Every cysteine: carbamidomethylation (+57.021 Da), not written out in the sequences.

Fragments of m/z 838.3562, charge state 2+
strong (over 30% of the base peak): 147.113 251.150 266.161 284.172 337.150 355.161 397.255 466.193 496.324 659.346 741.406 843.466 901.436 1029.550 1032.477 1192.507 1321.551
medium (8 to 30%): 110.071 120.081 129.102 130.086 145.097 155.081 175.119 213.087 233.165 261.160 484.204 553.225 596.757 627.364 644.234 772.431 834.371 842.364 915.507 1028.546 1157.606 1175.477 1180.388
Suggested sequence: [-17.0265]-QAATECMCNMVLHK, probability 99%
Mods: cyclisation to pyroglutamate on the N-terminus
Formula: C67H110N20O22S4
Monoisotopic mass: 1674.6986 Da
Mass error: -0.5 ppm
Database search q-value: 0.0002
From protein: Protein unc-45 homolog B (UNC45B, Q8IWX7)
Residues: 779-792
Observed mass: 1674.698 Da
Stretches of unproven order: Q1-T4
Fragment annotation: 1192.507 y9, 337.150 b4-H2O, 284.172 y2, 901.436 y7, 1032.477 y8, 355.161 b4, 466.193 b5-H2O, 397.255 y3, 1321.551 y10, 266.161 y2-H2O, 741.406 y6, 251.150 int(LH), 496.324 y4, 147.113 y1, 596.757 y9++, 1180.388 b10, 484.204 b5, 110.071 H immonium, 155.081 a2, 644.234 b6, 1175.477 y9-NH3, 129.102 y1-H2O, 627.364 y5, 130.086 y1-NH3
Likely co-fragmented peptide: FLEQQNAALAAEVNR, 2+, precursor 837.43. Ions: 175.119 y1, 261.160 b2, 659.346 y6, 772.431 y7, 843.466 y8, 1028.546 y10

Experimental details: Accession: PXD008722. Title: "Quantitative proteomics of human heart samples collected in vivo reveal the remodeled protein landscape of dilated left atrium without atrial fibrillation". The sample was prepared from Homo sapiens. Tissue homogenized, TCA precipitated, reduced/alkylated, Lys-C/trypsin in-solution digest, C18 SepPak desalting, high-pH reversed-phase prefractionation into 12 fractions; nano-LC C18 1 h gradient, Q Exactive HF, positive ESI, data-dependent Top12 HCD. Recorded for this sample: material: right atrium biopsy; clinical group: mitral valve regurgitation; fraction: 1. Enzyme used for proteolysis: trypsin. The method of fragmentation was HCD.